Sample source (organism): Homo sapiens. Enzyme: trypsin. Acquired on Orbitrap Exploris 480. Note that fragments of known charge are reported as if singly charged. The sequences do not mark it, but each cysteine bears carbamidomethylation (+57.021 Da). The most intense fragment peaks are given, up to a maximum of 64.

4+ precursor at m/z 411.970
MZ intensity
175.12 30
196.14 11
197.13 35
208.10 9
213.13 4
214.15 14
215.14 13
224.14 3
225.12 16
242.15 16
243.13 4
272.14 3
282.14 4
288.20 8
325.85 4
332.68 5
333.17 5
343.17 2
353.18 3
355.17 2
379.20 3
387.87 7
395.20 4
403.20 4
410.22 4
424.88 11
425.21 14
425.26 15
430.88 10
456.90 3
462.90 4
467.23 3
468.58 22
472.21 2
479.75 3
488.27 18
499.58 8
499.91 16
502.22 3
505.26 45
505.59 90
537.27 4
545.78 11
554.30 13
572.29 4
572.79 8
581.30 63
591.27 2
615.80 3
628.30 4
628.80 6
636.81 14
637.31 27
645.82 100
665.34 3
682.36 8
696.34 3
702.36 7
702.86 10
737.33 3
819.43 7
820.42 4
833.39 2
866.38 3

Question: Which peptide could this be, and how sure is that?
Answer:
* LQLQ[+0.9840]ADRHQEHIR 99%

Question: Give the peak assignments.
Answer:
  645.82 y10^2
  581.30 y9^2
  175.12 y1
  637.31 y10-NH3^2
  468.58 y11^3
  488.27 y7^2
  225.12 b2-NH3
  242.15 b2
  425.26 y3
  636.81 y10-H2O^2
  214.15 a2
  215.14 internal LQ[+0.9840]-CO
  554.30 y4
  545.78 y8^2
  430.88 y10^3
  702.86 y11^2 13C
  288.20 y2
  572.79 y9-NH3^2
  682.36 y5
  387.87 y9^3
  819.43 y6
  702.36 y11^2
  333.17 y5-NH3^2
  332.68 y5-H2O^2
  213.13 y3^2
  572.29 y9-H2O^2
  410.22 y6^2
  243.13 internal LQ[+0.9840]
  325.85 y7^3
  224.14 b2-H2O
  479.75 y7-NH3^2
  272.14 internal DR
  665.34 y5-NH3
  343.17 internal ADR
  472.21 internal Q[+0.9840]ADR

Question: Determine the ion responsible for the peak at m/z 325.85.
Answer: That peak, m/z 325.85, is y7^3: the last 7 residues (RHQEHIR), charge 3+.

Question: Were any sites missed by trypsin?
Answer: 1, on the C-terminal side of R7.

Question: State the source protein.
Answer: DNA repair protein RAD50 (RAD50, Q92878), residues 353 to 365.